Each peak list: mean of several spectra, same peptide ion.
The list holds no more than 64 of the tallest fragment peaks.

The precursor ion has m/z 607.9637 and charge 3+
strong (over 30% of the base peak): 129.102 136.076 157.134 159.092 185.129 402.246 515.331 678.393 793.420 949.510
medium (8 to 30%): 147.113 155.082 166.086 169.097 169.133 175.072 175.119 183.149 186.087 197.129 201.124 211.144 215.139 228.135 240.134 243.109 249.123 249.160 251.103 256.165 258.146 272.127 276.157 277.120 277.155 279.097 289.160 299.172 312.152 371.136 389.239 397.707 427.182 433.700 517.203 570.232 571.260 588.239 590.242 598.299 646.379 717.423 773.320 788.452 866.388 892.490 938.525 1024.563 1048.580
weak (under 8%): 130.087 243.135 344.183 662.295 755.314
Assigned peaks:
136.076  imm. Y
159.092  imm. W
175.072  a2
175.119  y1
228.135  internal IN
249.160  internal YL-CO
251.103  internal DY-CO
256.165  internal VGV
272.127  internal GVD
277.155  internal YL
279.097  internal DY
289.160  y2
371.136  b3-H2O
402.246  y3
515.331  y4
517.203  b5
570.232  b6-H2O
588.239  b6
678.393  y5
793.420  y6
892.490  y7
949.510  y8
1048.580  y9
Call: DSWGAAGQ(deam)VGVDYLINR
Confidence in the match: confident
Formula: C80H120N22O27 | Share of listed intensity explained: 56%

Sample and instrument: The sample was obtained from Escherichia coli. Fragmentation used: HCD.